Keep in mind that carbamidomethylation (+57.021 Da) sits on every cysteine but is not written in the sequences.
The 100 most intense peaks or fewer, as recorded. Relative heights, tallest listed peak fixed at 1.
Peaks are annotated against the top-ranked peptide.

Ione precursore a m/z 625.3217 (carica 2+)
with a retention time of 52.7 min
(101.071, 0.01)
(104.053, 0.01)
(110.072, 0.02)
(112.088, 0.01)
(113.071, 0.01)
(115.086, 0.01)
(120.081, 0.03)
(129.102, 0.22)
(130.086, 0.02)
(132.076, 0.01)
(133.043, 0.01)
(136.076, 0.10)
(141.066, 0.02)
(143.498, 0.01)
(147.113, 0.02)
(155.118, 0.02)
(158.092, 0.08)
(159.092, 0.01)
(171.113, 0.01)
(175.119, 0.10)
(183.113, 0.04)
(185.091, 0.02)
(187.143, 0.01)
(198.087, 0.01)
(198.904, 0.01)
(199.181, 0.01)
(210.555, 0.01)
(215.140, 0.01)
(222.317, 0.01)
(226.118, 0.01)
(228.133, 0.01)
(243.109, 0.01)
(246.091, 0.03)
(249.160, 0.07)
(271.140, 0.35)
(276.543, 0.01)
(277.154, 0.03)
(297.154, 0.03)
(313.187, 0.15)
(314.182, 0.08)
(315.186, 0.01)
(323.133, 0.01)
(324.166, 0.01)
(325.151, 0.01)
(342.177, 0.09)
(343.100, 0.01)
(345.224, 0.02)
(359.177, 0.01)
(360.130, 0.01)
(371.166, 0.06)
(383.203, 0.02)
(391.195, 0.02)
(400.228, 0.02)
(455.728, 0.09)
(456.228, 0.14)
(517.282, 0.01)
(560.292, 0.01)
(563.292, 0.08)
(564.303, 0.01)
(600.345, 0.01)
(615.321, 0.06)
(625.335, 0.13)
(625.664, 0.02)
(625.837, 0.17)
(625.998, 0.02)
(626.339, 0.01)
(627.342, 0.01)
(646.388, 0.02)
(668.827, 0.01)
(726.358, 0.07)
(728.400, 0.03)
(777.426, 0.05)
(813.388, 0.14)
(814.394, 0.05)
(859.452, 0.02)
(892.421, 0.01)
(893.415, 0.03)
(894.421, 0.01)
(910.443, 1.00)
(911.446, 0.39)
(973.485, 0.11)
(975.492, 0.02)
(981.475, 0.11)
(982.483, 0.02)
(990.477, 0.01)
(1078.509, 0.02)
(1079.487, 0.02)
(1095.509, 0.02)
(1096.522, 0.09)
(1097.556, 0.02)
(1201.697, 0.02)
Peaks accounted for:
Imm-Q 101.071
Imm-M 104.053
Imm-R-NH3 112.088
Imm-Y 136.076
y(1)-NH3 158.092
y(1) 175.119
a(2) 249.160
b(2) 277.154
y(3)-NH3 383.203
b(3) 391.195
y(3) 400.228
y(5) 615.321
y(6) 728.400
y(7) 859.452
y(8) 973.485
Ranking:
- YINMLSQPQR (prob. 99%)
PTMs: none
Theoretical neutral mass: 1248.6285 Da
Bond coverage: 6 of 9
Residues whose order the peaks leave open: Y1-I2, S6-Q7, P8-Q9
Likely also present: GVNAPSYSMGLR (2+), giving b(3) 271.140, b(4) 342.177, y(3) 345.224, y(5) 563.292, y(6) 726.358, y(7) 813.388, y(8) 910.443, y(9) 981.475

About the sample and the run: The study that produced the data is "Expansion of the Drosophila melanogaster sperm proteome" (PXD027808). This one is from Drosophila melanogaster. Sample conditions: strain: w1118; material: sperm from seminal vesicles; time: 7 days old; medium: cornmeal medium. Peptides were generated by digestion with trypsin. The mass spectrometer used for acquisition was Q Exactive.